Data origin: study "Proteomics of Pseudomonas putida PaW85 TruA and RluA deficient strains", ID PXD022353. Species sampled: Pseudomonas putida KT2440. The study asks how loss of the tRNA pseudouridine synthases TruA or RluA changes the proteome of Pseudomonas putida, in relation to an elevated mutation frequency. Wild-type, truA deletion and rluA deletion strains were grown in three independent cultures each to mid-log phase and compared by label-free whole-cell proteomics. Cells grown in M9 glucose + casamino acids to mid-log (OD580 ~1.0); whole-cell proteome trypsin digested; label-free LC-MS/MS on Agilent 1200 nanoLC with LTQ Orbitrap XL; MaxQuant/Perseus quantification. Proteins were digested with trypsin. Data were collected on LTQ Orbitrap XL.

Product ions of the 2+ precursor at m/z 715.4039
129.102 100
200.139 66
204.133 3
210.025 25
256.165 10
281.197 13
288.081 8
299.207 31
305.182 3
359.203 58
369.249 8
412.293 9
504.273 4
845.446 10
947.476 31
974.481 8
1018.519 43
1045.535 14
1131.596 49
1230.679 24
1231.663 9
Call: AKVLANTLDQATGK, 0.99
Mods: none | Elemental formula: C61H108N18O21 | Monoisotopic mass: 1428.7936 Da | Cleavages seen: 7 of 13 | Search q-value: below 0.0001 | Protein: Isocitrate dehydrogenase [NADP] (idh, Q88FS1) | Location: 627-640 | Protein's organism: Pseudomonas putida | Measured neutral mass: 1428.793 Da
Labelled peaks: 129.102 y(1)-H2O, 200.139 b(2), 1131.596 y(11), 1018.519 y(10), 299.207 b(3), 947.476 y(9), 1230.679 y(12), 281.197 b(3)-H2O, 412.293 b(4), 504.273 y(5), 204.133 y(2), 305.182 y(3)